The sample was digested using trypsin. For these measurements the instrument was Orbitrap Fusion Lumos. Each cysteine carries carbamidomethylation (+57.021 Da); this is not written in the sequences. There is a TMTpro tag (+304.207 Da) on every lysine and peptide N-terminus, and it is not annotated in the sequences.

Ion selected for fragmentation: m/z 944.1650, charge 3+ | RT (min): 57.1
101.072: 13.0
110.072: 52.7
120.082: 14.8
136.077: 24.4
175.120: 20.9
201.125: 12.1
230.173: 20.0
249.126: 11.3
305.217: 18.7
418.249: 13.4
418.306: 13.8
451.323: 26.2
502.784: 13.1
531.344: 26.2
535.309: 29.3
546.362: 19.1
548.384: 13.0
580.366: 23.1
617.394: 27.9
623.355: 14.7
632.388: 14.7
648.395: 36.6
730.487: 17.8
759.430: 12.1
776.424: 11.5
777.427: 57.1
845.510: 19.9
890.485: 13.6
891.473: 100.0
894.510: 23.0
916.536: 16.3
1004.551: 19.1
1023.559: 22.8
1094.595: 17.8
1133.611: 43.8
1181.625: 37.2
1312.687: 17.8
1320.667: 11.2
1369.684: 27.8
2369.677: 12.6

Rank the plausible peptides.
TELENIEVTQGMSAETAVTFLSR (strong, 90%)

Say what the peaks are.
{"imm. Q": 101.072, "imm. F": 120.082, "y1": 175.120, "internal VT": 201.125, "internal TF": 249.126, "whole tag": 305.217, "b2": 535.309, "y5": 623.355, "b3": 648.395, "b4-H2O": 759.430, "y7-NH3": 776.424, "b4": 777.427, "b5": 891.473, "y8": 894.510, "b6": 1004.551, "y9": 1023.559, "y10": 1094.595, "b7": 1133.611, "y11": 1181.625, "y13": 1369.684}

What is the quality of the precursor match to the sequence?
The expected m/z is 944.1536, making the error +12.0 ppm.

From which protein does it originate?
Neurobeachin (Nbea, Q9EPN1), residues 1405 to 1427.

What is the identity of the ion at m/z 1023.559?
At m/z 1023.559: y9, corresponding to the last 9 residues (ETAVTFLSR), charge 1+.

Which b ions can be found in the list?
b2, b3, b4, b5, b6 and b7.